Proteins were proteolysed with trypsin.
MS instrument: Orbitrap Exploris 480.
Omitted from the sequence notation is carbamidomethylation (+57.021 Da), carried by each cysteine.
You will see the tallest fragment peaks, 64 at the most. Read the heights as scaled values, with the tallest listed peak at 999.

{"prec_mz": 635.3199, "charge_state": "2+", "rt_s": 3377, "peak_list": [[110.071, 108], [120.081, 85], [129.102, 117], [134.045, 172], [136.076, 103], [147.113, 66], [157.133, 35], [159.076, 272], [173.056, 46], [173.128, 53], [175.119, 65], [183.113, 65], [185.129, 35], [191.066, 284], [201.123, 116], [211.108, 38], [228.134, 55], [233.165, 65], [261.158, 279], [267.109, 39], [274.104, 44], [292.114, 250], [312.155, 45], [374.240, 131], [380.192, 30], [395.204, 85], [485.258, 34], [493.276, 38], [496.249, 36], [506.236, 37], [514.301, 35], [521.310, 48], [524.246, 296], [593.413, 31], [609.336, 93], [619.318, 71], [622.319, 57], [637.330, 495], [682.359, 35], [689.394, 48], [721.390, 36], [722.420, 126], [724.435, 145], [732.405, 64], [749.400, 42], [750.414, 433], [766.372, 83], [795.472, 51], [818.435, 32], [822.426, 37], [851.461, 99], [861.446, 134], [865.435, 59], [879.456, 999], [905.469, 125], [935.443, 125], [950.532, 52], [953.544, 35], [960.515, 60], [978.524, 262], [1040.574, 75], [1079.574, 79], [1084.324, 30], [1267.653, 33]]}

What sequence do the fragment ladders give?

The precursor at m/z 635.3199, charge 2+, has a neutral mass of 1268.625 Da.

Series: y; read from: C-terminus; start: water plus a proton (19.018):
y1 134.045: +115.027 = D
y2 191.066: +57.021 = G
y3 292.114: +101.048 = T
Subtracting the last y ion from MH+: 977.52 = residues left unassigned

We read the b series from the N-terminus, starting from a proton (1.007):
b2 159.076: +158.069 = a gap consistent with A + S, or G + T
b4 395.204: +236.128 = a gap consistent with H + V
b5 524.246: +129.042 = E
b6 637.330: +113.084 = L/I
b7 750.414: +113.084 = L/I
b8 879.456: +129.042 = E
b9 978.524: +99.068 = V
b10 1079.574: +101.050 = T
Remainder from the last b ion to MH+ minus water: 172.05 = a gap consistent with D + G

Putting the steps together: (158.069 Da)(236.128 Da)ELLEVTGD. This is not a full sequence. Mass does not tell L from I, so L stands for either.

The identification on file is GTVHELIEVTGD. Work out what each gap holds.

GT accounts for the 158.069 gap (calc. 158.069).
VH accounts for the 236.128 gap (calc. 236.127).
The peptide's calculated mass is 1268.625 Da.

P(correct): 0.99
Fragment matches: 110.07 (imm H), 134.05 (y1), 159.08 (b2), 173.06 (y2-H2O), 173.13 (int TV-CO), 183.11 (int TV-H2O), 191.07 (y2), 201.12 (int TV), 267.11 (int HE), 274.10 (y3-H2O), 292.11 (y3), 380.19 (int HEL), 395.20 (b4), 485.26 (int ELIE), 493.28 (int HELI), 496.25 (a5), 506.24 (b5-H2O), 524.25 (b5), 609.34 (a6), 619.32 (b6-H2O), 637.33 (b6), 722.42 (a7), 732.41 (b7-H2O), 750.41 (b7), 851.46 (a8), 861.45 (b8-H2O), 879.46 (b8), 950.53 (a9), 960.52 (b9-H2O), 978.52 (b9), 1079.57 (b10)